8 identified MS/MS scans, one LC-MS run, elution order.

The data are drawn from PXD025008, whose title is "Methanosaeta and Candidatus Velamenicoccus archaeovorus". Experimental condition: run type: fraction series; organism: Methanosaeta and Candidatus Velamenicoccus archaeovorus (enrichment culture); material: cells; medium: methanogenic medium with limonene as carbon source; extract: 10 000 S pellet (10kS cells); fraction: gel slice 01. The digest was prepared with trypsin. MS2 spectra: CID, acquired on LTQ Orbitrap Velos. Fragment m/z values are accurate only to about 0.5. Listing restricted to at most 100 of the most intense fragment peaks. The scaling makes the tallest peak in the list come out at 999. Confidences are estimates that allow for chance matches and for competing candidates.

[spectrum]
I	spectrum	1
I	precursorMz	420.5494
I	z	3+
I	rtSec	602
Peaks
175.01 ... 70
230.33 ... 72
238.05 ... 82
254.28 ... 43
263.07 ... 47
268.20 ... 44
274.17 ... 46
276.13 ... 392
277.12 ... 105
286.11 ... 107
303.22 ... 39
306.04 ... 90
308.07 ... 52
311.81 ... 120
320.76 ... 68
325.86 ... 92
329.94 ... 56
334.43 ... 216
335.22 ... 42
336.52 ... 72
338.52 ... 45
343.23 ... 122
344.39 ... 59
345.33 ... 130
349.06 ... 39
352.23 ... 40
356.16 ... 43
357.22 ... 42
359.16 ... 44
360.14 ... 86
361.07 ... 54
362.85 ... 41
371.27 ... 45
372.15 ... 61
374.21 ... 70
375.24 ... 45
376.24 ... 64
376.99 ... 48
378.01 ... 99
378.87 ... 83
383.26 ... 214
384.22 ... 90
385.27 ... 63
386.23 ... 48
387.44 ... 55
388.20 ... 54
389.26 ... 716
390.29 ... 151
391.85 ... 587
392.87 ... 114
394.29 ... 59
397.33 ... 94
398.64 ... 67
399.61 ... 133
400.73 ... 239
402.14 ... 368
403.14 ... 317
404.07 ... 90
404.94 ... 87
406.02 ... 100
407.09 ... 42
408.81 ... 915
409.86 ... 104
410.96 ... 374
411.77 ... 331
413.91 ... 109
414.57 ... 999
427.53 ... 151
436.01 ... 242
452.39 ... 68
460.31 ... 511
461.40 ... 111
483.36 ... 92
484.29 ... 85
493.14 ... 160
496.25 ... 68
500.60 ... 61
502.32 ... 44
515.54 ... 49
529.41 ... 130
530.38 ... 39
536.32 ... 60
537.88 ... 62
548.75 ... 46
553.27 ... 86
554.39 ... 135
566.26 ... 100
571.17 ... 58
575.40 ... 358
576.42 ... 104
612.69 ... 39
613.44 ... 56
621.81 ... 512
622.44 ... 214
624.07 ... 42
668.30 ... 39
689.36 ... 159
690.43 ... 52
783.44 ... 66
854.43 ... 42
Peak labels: 276.13 y2+, 389.26 y3+, 460.31 y4+, 575.40 y5+, 689.36 y6+, 345.33 y6++, 502.32 y9++, 566.26 y10++, 286.11 b5++, 400.73 b7++, 553.27 b5-H2O+, 391.85 b7-H2O++, 343.23 a3+ or b6++, 414.57 parent-H2O+++, 390.29 y3+ isotope, 461.40 y4+ isotope, 576.42 y5+ isotope, 690.43 y6+ isotope
Putative IDs:
#1 QKNEANDAITR | 0.99
Explained intensity: 36%

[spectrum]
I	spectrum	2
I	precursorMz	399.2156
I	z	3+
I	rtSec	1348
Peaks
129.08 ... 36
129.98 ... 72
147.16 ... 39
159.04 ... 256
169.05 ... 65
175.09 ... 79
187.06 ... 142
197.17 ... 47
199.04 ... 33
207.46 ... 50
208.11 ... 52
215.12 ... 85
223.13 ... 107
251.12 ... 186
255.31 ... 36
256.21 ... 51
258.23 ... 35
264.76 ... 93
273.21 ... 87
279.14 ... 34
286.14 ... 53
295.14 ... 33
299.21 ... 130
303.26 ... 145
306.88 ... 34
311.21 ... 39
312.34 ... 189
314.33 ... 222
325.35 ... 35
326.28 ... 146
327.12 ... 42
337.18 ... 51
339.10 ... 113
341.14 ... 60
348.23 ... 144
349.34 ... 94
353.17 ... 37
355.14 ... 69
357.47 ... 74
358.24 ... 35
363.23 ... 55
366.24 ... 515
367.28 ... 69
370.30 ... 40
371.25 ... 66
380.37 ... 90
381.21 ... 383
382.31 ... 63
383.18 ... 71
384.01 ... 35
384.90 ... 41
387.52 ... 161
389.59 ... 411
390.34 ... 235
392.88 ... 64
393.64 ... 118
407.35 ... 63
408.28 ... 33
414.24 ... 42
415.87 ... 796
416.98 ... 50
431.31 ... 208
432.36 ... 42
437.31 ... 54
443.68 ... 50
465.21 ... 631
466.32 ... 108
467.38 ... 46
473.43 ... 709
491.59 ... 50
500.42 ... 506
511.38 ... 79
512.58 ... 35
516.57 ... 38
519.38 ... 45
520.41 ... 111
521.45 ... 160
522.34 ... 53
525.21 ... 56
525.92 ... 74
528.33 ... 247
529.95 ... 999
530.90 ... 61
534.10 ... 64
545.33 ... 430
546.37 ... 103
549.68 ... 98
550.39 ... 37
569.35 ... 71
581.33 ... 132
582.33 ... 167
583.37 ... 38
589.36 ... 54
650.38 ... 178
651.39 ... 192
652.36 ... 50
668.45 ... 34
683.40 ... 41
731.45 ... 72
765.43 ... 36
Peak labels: 175.09 y1+, 303.26 y2+, 431.31 y3+, 545.33 y4+, 273.21 y4++, 731.45 y5+, 415.87 y6++, 473.43 y7++, 529.95 y8++, 251.12 b2+, 465.21 b4+, 651.39 b5+, 326.28 b5++, 765.43 b6+, 528.33 y4-NH3+, 348.23 b3-H2O+, 223.13 a2+, 366.24 b3+ or y5++, 159.04 immonium W, 432.36 y3+ isotope, 466.32 b4+ isotope, 546.37 y4+ isotope, 652.36 b5+ isotope
Putative IDs:
#1 HLDVWNQKR | 0.99
Explained intensity: 49%

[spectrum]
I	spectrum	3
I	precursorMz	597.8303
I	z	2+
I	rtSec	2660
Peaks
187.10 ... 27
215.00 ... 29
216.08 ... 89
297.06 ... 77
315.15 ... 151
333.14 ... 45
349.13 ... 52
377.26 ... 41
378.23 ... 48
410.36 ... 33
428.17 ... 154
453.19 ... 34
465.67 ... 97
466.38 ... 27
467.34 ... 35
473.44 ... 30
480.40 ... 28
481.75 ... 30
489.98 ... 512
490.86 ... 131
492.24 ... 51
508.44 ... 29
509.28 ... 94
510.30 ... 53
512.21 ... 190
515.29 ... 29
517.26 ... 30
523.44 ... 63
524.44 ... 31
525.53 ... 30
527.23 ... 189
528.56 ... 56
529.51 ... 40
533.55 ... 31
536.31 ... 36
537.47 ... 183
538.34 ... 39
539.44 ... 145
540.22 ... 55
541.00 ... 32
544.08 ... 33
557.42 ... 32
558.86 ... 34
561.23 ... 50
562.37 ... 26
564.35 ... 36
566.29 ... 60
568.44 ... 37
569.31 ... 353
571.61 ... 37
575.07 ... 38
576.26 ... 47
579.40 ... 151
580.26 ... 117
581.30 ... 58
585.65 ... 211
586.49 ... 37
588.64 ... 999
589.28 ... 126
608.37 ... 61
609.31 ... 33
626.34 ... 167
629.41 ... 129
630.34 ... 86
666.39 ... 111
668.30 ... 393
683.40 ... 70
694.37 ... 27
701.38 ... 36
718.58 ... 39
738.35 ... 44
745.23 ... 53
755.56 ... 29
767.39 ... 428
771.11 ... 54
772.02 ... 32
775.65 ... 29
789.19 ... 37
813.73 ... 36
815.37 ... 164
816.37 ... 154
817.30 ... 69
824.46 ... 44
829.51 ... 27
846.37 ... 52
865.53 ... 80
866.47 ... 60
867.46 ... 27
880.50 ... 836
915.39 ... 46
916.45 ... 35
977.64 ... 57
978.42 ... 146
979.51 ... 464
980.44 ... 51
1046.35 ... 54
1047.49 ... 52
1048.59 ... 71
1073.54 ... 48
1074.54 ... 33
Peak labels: 349.13 y3+, 512.21 y4+, 569.31 y5+, 668.30 y6+, 767.39 y7+, 880.50 y8+, 979.51 y9+, 216.08 b2+, 315.15 b3+, 428.17 b4+, 527.23 b5+, 626.34 b6+, 683.40 b7+, 846.37 b8+, 1048.59 b10+, 297.06 b3-H2O+, 509.28 b5-H2O+, 608.37 b6-H2O+, 666.39 b7-NH3+, 829.51 b8-NH3+, 588.64 parent-H2O++, 980.44 y9+ isotope
Putative IDs:
#1 NTVLVVGYMAK | 0.99
Explained intensity: 51%

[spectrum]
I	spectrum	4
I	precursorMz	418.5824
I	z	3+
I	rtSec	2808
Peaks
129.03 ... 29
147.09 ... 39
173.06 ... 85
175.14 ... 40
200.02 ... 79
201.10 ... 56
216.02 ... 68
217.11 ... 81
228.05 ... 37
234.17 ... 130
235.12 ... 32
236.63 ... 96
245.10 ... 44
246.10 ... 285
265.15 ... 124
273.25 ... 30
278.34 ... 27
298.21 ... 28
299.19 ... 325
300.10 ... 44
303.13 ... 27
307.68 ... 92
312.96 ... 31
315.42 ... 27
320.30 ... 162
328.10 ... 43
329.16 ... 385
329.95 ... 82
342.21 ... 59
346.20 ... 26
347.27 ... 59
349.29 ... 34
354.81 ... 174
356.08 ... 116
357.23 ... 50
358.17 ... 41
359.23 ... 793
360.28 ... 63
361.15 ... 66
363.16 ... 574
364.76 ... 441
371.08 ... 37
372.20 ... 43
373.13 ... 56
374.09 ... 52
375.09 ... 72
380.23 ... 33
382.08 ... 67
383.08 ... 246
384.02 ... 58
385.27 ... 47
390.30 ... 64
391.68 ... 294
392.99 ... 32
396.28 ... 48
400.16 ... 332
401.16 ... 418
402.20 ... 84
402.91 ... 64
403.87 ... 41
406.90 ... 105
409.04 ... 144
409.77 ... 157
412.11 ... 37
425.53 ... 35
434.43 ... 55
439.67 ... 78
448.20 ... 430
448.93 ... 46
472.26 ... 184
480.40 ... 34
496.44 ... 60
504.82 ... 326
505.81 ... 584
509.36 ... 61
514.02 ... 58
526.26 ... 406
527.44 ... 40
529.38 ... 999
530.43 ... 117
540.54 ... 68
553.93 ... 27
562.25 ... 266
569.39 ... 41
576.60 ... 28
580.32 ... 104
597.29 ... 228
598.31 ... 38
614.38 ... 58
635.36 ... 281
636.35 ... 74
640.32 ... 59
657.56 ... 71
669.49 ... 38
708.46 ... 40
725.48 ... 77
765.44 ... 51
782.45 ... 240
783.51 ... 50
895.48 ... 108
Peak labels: 175.14 y1+, 246.10 y2+, 359.23 y3+, 472.26 y4+, 236.63 y4++, 529.38 y5+, 265.15 y5++, 329.16 y6++, 364.76 y7++, 526.26 b5+, 597.29 b6+, 299.19 b6++, 363.16 b7++, 782.45 b8+, 391.68 b8++, 895.48 b9+, 448.20 b9++, 504.82 b10++, 580.32 b6-NH3+, 360.28 y3+ isotope, 527.44 b5+ isotope, 530.43 y5+ isotope, 598.31 b6+ isotope, 783.51 b8+ isotope
Putative IDs:
#1 INNALAQGLLAR | 0.99
Explained intensity: 51%

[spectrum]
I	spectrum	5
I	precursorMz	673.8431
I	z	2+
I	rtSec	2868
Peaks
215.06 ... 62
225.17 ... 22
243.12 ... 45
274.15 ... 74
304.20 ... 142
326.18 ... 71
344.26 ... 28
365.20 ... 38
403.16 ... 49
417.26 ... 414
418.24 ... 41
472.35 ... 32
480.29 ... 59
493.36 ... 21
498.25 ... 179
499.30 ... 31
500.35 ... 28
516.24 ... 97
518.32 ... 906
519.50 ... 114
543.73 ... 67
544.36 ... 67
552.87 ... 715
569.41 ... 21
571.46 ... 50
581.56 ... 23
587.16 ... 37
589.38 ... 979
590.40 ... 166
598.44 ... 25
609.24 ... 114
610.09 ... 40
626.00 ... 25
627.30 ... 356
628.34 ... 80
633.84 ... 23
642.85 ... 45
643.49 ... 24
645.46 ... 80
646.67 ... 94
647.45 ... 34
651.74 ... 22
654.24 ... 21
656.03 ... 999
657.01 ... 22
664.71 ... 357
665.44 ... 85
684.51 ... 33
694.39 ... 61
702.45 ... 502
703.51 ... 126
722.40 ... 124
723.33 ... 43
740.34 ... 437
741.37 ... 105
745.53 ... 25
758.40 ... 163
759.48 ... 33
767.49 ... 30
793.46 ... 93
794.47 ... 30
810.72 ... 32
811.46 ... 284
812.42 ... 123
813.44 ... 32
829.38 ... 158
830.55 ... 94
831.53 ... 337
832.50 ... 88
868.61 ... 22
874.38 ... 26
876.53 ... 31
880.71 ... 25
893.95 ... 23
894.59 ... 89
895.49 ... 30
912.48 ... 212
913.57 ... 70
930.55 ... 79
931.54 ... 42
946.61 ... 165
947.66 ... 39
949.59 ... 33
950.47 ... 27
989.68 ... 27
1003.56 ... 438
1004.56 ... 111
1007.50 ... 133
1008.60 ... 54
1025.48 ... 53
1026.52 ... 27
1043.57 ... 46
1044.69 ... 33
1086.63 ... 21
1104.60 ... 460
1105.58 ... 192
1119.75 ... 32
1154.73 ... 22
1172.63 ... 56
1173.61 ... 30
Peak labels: 304.20 y2+, 417.26 y3+, 518.32 y4+, 589.38 y5+, 702.45 y6+, 831.53 y7+, 946.61 y8+, 1003.56 y9+, 1104.60 y10+, 552.87 y10++, 609.24 y11++, 243.12 b2+, 344.26 b3+, 516.24 b5+, 645.46 b6+, 758.40 b7+, 829.38 b8+, 930.55 b9+, 1043.57 b10+, 1172.63 b11+, 684.51 y6-H2O+, 1086.63 y10-H2O+, 225.17 b2-H2O+, 326.18 b3-H2O+, 498.25 b5-H2O+, 627.30 b6-H2O+, 740.34 b7-H2O+, 811.46 b8-H2O+, 912.48 b9-H2O+, 1025.48 b10-H2O+, 664.71 parent-H2O++, 418.24 y3+ isotope, 499.30 b5-H2O+ isotope, 519.50 y4+ isotope, 590.40 y5+ isotope, 628.34 b6-H2O+ isotope, 703.51 y6+ isotope, 741.37 b7-H2O+ isotope, 759.48 b7+ isotope, 812.42 b8-H2O+ isotope, 830.55 b8+ isotope, 832.50 y7+ isotope, 913.57 b9-H2O+ isotope, 931.54 b9+ isotope, 947.66 y8+ isotope, 1004.56 y9+ isotope, 1026.52 b10-H2O+ isotope, 1044.69 b10+ isotope, 1105.58 y10+ isotope, 1173.61 b11+ isotope
Putative IDs:
#1 ELTGDELATLER | 0.99
Explained intensity: 75%

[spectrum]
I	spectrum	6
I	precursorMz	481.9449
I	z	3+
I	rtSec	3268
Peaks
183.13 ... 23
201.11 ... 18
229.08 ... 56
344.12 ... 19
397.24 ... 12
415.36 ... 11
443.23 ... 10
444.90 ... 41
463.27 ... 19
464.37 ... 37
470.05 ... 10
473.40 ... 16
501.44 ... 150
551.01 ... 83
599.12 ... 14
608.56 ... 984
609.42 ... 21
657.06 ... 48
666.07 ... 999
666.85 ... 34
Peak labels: 444.90 y7++, 501.44 y8++, 551.01 y9++, 608.56 y10++, 666.07 y11++, 229.08 b2+, 657.06 y11-H2O++
Putative IDs:
#1 IDDVIVFRPLEK | 0.90
Explained intensity: 91%

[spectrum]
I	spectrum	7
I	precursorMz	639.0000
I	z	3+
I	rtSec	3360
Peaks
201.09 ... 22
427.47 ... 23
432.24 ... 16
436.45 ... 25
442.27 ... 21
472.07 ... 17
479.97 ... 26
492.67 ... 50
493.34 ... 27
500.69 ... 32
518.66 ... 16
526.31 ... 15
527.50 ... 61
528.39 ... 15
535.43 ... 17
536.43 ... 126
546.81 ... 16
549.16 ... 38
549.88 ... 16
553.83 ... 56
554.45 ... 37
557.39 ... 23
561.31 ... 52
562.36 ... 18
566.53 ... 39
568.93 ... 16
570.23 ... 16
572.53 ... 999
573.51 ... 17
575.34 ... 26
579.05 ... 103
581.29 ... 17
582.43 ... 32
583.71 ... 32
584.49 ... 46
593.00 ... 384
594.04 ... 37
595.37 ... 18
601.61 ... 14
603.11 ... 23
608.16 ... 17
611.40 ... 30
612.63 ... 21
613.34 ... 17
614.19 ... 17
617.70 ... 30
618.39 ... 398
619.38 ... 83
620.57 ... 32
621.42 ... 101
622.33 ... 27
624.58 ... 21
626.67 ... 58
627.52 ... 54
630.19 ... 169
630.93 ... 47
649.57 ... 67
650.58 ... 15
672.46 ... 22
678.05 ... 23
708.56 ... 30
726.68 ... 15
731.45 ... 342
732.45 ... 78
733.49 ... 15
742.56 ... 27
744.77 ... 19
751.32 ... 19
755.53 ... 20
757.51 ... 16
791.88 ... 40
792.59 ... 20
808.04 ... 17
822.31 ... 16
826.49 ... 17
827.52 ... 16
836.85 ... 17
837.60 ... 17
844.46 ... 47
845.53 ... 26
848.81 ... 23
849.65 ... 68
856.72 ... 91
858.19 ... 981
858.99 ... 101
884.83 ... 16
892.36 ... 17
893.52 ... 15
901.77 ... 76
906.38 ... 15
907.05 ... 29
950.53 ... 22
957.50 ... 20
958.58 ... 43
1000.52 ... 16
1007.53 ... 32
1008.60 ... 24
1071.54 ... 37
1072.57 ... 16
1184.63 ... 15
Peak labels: 561.31 y5+, 618.39 y6+, 731.45 y7+, 844.46 y8+, 958.58 y9+, 858.19 y16++, 572.53 y16+++, 201.09 b2+, 957.50 b9+, 1071.54 b10+, 593.00 b11++, 649.57 b12++, 678.05 b13++, 742.56 b14++, 856.72 b16++, 536.43 b10++ or y10-H2O++, 562.36 y5+ isotope, 619.38 y6+ isotope, 732.45 y7+ isotope, 845.53 y8+ isotope, 1072.57 b10+ isotope
Putative IDs:
#1 ISPEKAEAMNILGEVEGK | 0.99
Explained intensity: 62%

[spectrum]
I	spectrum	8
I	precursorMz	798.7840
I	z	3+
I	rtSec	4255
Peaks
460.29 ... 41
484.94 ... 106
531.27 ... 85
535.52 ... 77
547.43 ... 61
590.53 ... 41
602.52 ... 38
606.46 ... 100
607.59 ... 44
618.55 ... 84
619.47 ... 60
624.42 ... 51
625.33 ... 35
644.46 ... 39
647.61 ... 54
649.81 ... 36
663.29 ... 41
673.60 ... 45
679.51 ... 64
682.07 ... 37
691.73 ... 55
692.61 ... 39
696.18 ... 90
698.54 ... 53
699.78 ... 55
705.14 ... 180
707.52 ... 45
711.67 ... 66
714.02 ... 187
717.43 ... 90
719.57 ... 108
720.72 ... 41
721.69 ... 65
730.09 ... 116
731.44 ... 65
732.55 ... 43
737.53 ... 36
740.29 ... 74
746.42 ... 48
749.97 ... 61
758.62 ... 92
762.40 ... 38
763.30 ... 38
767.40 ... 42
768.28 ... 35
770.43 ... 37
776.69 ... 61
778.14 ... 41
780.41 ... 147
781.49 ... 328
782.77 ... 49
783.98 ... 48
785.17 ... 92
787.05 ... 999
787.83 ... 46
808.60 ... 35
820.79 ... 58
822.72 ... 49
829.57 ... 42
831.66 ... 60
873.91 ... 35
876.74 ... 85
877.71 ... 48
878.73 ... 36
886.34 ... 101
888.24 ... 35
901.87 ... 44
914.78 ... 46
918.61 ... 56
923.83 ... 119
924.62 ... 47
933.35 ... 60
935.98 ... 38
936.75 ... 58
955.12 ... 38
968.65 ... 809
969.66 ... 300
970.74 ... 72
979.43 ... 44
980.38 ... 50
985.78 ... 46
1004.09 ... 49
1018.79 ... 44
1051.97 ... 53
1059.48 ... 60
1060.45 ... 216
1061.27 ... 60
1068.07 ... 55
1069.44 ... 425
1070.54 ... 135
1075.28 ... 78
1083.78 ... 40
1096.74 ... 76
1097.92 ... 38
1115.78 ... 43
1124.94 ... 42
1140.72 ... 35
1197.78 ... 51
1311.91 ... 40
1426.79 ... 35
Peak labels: 460.29 y4+, 531.27 y5+, 644.46 y6+, 758.62 y7+, 968.65 y9+, 484.94 y9++, 730.09 y14++, 886.34 y17++, 624.42 b6+, 737.53 b7+, 808.60 b8+, 1083.78 b10+, 1140.72 b11+, 1426.79 b14+, 714.02 b14++, 785.17 y15-H2O++, 606.46 b6-H2O+, 719.57 b7-H2O+, 705.14 b14-H2O++, 923.83 b18-H2O++, 1060.45 y21-H2O++ or y21-NH3++, 1069.44 y10+ or y21++, 607.59 b6-H2O+ isotope, 720.72 b7-H2O+ isotope, 969.66 y9+ isotope
Putative IDs:
#1 EKPIGVIAQFGGQTPLNIAAELK | 0.99
Explained intensity: 39%